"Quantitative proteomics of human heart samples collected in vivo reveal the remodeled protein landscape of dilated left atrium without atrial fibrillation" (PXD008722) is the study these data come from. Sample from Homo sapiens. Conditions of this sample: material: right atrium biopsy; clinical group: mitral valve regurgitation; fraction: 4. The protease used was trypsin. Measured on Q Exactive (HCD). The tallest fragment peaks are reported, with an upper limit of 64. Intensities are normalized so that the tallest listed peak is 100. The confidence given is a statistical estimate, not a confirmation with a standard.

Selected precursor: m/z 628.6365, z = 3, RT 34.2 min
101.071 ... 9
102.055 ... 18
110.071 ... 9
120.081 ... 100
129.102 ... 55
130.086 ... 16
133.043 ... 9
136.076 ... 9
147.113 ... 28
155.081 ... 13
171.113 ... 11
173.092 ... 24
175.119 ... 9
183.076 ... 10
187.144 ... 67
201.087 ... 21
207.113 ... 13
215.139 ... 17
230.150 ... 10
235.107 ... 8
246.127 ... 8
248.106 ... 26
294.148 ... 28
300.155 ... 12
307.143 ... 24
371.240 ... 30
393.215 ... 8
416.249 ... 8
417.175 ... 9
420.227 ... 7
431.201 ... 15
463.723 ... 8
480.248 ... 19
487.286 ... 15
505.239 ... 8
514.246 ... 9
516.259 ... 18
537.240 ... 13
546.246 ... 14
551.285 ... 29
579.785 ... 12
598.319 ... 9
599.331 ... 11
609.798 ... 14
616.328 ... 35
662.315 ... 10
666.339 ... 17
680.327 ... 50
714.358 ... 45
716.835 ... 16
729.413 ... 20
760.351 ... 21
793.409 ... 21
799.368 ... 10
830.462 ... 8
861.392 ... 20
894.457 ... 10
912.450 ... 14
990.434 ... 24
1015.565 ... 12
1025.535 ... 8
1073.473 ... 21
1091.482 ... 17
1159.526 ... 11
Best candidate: TIRPMDM(+15.99)ETIEASVM(+15.99)K
Reliability: firm
Mods: oxidation on M7 and oxidation on M15; Formula: C77H134N20O28S3; Calculated monoisotopic mass: 1882.8839 Da; Precursor mass error: +2.0 ppm; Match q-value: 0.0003; Source protein: Pyruvate dehydrogenase E1 component subunit beta, mitochondrial (PDHB, P11177); Location: 270-285; Protein's organism: Homo sapiens; Measured neutral mass: 1882.888 Da; Order not fixed by the main ion series: T1-I2, P4-M5
Assigned peaks: y1 (147.11), y2 (294.15), y3 (393.22), y4 (480.25), y5 (551.29), y6 (680.33), y7 (793.41), y8 (894.46), b2 (215.14), b3 (371.24), b5 (599.33), b6 (714.36), b7 (861.39), b7^2 (431.20), b8 (990.43), b9 (1091.48), b9^2 (546.25), y1-H2O (129.10), y1-NH3 (130.09), y2-CH4SO (230.15), y4-CH4SO (416.25), y5-CH4SO (487.29), y6-CH4SO (616.33), y6-H2O (662.32), y7-CH4SO (729.41), y8-CH4SO (830.46), b9-H2O (1073.47), b9-H2O^2 (537.24), a2 (187.14), int(EA-CO) (173.09), int(EA-H2O) (183.08), int(EA) (201.09), imm E (102.06)